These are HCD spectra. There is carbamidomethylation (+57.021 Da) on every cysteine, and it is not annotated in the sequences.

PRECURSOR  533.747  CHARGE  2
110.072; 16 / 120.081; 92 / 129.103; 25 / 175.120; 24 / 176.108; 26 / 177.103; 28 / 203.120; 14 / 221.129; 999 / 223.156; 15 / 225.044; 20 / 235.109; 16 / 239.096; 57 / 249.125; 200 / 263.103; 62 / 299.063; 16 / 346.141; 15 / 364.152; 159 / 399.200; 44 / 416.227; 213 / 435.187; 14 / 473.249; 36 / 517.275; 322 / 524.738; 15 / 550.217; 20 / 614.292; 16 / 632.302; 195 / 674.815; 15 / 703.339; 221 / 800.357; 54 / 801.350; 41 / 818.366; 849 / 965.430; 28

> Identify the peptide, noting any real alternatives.
TFDADTPGSR (almost certain, 99%)

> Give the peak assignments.
ion	m/z
imm. F	120.081
y1	175.120
a2	221.129
internal-FD-CO	235.109
b2	249.125
internal-FD	263.103
b3-H2O	346.141
b3	364.152
y4-NH3	399.200
y4	416.227
b4	435.187
y5	517.275
parent-H2O++	524.738
b5	550.217
y6-H2O	614.292
y6	632.302
y7	703.339
y8-H2O	800.357
y8	818.366
y9	965.430

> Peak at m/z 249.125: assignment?
That's b2 at m/z 249.125, in other words the first 2 residues (TF), charge 1+.

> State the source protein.
Voltage-dependent L-type calcium channel subunit beta-1 (CACNB1, Q02641), residues 499 to 508.